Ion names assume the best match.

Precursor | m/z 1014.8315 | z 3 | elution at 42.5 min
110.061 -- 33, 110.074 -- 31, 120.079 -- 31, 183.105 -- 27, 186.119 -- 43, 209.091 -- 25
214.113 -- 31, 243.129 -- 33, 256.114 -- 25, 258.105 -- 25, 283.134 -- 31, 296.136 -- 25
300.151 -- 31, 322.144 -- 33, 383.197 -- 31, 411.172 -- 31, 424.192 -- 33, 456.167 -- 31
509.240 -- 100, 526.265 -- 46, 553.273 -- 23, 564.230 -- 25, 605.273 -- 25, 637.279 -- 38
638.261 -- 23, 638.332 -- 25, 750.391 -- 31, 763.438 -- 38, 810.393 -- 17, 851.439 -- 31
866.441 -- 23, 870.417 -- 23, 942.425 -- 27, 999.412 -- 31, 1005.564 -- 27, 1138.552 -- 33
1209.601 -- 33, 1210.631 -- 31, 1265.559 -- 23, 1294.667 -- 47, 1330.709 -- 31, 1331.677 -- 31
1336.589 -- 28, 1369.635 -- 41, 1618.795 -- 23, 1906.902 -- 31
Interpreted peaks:
mz,ion
110.074,H immonium
120.079,F immonium
296.136,internal SAH
424.192,internal SAHQ
509.240,b5
750.391,b7
763.438,y7
810.393,b15++
851.439,b8
1005.564,y9
1138.552,b11
1209.601,b12
1294.667,y12
1369.635,b13
1906.902,b18
Best candidate: [+57.0215]-GVSAHQITTGEAC[+57.0215]HLEASMIEGAFDLLK (prob. 0.20); or GVSAH[+57.0215]QITTGEAC[+57.0215]HLEASMIEGAFDLLK (prob. 0.15)
The peaks do not settle the modification site.
Neutral mass: 3041.473 Da

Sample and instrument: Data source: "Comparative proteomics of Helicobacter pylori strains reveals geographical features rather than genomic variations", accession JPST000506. The sample: organism: Helicobacter pylori. Digested with trypsin.